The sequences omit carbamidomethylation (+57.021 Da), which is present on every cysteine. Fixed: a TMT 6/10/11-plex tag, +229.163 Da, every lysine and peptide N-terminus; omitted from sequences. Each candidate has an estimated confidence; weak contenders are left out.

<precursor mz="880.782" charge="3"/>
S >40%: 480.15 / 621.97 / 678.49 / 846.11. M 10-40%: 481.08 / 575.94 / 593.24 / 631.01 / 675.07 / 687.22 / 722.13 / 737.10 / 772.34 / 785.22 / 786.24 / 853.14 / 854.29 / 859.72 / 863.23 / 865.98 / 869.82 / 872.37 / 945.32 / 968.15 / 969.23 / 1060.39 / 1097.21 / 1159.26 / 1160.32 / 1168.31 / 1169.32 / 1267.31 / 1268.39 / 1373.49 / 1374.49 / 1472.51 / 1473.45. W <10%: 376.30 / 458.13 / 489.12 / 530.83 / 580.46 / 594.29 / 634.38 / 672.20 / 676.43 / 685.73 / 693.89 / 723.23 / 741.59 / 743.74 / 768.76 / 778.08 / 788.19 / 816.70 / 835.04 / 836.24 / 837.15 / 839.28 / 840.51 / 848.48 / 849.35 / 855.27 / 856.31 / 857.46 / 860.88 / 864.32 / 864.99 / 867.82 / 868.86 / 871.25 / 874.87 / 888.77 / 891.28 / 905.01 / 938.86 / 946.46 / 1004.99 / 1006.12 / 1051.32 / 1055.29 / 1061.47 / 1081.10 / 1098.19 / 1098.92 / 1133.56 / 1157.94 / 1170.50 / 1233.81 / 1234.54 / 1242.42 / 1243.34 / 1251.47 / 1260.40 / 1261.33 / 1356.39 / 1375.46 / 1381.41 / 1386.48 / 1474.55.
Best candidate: SQNLLCDVTIVAEDMEIPAHR (prob. 99%)
Elemental formula: C109[13C]4H187N30[15N]O37S2
Share of listed intensity explained: 52%
Cleavages seen: 15 of 20
From protein: Kelch-like protein 2 (Klhl2, Q8JZP3)
Taxon: Mus musculus
Observed mass: 2639.324 Da
What each peak is:
678.49 → b10-H2O++
480.15 → y4
737.10 → b11++
785.22 → b5
593.24 → y5
1373.49 → b10
1168.31 → y10
481.08 → y4 isotope
1097.21 → y9
1374.49 → b10 isotope
772.34 → b12++
722.13 → y6
1267.31 → y11
968.15 → y8
1159.26 → b8
1472.51 → b11
1060.39 → b7
853.14 → y7
1473.45 → b11 isotope
945.32 → b6
687.22 → b10++
786.24 → b5 isotope
672.20 → b4
1242.42 → b9-H2O
1233.81 → b20++
836.24 → y7-NH3
1243.34 → b9-H2O isotope
1098.19 → y9 isotope
946.46 → b6 isotope
848.48 → y15++
1260.40 → b9
723.23 → y6 isotope
1261.33 → b9 isotope
594.29 → y5 isotope
1061.47 → b7 isotope
634.38 → y11++
837.15 → y7-NH3 isotope

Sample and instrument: organism=Mus musculus. Protease: trypsin. Fragmentation | CID. Fragment tolerance: 0.5 m/z.